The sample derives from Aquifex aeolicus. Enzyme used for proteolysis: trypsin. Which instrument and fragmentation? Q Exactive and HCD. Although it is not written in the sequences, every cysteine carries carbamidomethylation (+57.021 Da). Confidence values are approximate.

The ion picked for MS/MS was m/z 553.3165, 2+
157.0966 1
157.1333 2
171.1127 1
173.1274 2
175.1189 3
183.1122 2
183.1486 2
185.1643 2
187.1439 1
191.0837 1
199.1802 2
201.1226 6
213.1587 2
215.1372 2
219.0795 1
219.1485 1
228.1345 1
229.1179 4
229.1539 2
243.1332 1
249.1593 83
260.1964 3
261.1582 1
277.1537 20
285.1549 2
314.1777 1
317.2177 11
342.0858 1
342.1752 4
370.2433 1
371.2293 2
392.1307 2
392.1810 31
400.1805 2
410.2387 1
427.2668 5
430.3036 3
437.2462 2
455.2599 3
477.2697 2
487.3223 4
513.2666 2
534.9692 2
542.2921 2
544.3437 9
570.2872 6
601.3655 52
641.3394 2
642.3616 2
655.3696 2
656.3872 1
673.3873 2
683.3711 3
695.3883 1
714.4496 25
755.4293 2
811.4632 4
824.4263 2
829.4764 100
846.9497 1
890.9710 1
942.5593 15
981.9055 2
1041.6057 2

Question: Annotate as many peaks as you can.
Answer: y2 +IK at 260.1964, y3 +G at 317.2177, y4 +L at 430.3036, y5 +G at 487.3223, y6 +G at 544.3437, y7 +G at 601.3655, y8 +I at 714.4496, y9 +D at 829.4764, y10 +L at 942.5593, b2 +YL at 277.1537, b3 +D at 392.1810, y9-H2O at 811.4632, a2 at 249.1593, IG internal at 171.1127, LD-CO internal at 201.1226, IGG internal at 228.1345, LD internal at 229.1179, IGGG internal at 285.1549

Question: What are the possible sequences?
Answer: YLDIGGGLGIK (secure, 99%)

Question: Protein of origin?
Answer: Diaminopimelate decarboxylase (lysA, O67262), residues 238 to 248.

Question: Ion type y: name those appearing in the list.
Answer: y2, y3, y4, y5, y6, y7, y8, y9 and y10.